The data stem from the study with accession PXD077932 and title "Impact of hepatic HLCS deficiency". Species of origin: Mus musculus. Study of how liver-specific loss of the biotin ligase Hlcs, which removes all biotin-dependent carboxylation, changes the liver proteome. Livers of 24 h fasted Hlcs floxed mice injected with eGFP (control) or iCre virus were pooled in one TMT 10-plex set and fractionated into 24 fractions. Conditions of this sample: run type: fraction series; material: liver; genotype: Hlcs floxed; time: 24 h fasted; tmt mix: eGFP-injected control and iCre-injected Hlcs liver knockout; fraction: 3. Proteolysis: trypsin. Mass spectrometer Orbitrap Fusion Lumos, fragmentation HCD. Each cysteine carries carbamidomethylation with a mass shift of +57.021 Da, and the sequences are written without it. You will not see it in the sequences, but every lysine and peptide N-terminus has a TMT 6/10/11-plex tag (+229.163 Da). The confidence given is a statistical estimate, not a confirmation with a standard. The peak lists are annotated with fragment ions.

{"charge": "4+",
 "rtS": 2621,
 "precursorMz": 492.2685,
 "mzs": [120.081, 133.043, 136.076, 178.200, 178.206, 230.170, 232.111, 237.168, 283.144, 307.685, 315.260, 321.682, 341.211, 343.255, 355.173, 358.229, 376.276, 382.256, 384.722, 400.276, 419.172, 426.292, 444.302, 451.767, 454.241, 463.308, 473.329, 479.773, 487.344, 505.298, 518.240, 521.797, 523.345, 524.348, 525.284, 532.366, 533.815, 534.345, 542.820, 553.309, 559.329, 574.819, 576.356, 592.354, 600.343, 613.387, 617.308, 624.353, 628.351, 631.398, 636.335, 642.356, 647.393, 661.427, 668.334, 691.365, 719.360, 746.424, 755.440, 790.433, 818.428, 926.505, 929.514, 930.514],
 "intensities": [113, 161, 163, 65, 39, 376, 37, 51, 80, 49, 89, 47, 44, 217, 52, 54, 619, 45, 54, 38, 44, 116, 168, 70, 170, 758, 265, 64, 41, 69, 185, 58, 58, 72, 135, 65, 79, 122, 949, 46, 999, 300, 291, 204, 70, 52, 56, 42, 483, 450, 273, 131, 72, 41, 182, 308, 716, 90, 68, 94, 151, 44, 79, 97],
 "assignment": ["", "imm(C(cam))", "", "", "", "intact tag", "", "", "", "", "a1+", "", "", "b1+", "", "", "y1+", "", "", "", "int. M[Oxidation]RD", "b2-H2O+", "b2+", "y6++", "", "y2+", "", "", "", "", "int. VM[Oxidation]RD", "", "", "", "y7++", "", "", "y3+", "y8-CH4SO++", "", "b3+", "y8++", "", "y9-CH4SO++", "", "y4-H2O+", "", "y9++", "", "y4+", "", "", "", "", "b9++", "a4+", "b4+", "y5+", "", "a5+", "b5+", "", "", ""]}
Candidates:
* LTDCVVM[Oxidation]RDPASK | 99%
Precursor mass error: +1.0 ppm
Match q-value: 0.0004
From protein: Heterogeneous nuclear ribonucleoproteins A2/B1 (Hnrnpa2b1, O88569)
Measured neutral mass: 1965.045 Da
Order not fixed by the main ion series: none